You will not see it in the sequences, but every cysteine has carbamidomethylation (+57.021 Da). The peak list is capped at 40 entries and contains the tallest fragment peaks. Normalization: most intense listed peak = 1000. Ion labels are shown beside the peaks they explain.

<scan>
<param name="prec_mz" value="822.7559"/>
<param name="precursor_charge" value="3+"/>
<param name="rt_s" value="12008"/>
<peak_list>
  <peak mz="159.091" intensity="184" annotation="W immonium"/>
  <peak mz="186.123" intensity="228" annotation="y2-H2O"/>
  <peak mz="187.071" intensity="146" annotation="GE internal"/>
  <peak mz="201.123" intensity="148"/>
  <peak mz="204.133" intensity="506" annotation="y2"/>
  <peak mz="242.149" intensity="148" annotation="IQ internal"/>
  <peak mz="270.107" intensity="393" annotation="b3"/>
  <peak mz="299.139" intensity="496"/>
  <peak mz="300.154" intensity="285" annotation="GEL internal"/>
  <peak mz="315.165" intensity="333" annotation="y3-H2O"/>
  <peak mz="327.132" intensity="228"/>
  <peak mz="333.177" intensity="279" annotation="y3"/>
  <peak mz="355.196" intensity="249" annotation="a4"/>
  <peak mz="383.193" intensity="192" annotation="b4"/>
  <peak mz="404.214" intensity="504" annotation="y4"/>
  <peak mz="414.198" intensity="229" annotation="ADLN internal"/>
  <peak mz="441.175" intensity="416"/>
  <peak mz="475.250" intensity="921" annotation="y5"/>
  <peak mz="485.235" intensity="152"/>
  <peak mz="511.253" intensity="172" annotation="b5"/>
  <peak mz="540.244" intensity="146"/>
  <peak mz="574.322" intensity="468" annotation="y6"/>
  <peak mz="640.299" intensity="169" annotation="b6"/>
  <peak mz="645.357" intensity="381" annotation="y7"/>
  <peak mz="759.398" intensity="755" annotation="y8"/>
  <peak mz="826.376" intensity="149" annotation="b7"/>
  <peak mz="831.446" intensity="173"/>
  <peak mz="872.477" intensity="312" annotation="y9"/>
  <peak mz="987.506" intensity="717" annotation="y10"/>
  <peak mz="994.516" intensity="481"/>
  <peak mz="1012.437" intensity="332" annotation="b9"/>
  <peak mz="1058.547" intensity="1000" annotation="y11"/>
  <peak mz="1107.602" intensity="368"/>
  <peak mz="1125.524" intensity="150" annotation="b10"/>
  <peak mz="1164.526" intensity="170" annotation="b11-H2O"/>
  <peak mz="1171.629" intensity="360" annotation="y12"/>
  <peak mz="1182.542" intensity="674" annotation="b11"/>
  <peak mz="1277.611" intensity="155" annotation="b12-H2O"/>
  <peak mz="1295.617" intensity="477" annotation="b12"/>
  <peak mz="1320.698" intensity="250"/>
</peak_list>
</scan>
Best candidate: GPDIQEWGELGLLADLNAVAAEGK (high, 99%)
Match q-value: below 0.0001; Protein: Probable sugar-binding periplasmic protein (PA3190, Q9HZ48); Location: 91-114

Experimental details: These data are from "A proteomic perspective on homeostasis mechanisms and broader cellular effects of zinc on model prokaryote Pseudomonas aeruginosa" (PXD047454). The sample material stems from Pseudomonas aeruginosa PAO1. Recorded for this sample: material: cells; medium: M9 minimal medium; time: 16 h (mid-log phase). Protease for the digest: trypsin. Instrument | Q Exactive.